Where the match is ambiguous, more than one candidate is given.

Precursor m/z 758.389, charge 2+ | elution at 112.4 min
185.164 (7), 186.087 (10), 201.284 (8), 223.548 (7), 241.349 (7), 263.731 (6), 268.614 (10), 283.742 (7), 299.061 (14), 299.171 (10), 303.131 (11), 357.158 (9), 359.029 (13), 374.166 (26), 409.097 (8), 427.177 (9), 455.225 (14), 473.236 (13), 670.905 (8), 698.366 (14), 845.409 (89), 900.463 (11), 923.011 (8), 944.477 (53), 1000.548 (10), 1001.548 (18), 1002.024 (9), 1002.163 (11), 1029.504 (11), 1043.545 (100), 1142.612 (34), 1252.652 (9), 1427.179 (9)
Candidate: TSNAVVVPMQAGWR (90%)
Mods: none | Calculated mass: 1514.7664 Da | Intensity explained: 61% | Bond coverage: 5 of 13 | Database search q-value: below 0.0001 | Protein's organism: Chlorobaculum tepidum | Neutral mass: 1514.763 Da | Order not fixed by the main ion series: T1-N3, P8-R14
Ions assigned: y9 at 1043.545 | y7 at 845.409 | y8 at 944.477 | y10 at 1142.612 | b4 at 374.166 | b5-H2O at 455.225 | b5 at 473.236 | b3 at 303.131 | internal NA at 186.087 | internal PMQ at 357.158

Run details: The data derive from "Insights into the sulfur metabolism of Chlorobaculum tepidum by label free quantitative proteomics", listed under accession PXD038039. organism=Chlorobaculum tepidum TLS. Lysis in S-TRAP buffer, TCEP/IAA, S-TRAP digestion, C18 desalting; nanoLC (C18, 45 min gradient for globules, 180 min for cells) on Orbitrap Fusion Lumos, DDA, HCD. Experimental condition: material: whole cell lysate; time: 40 hours post incubation. The peptides come from proteins digested with trypsin. Fragmentation method: HCD.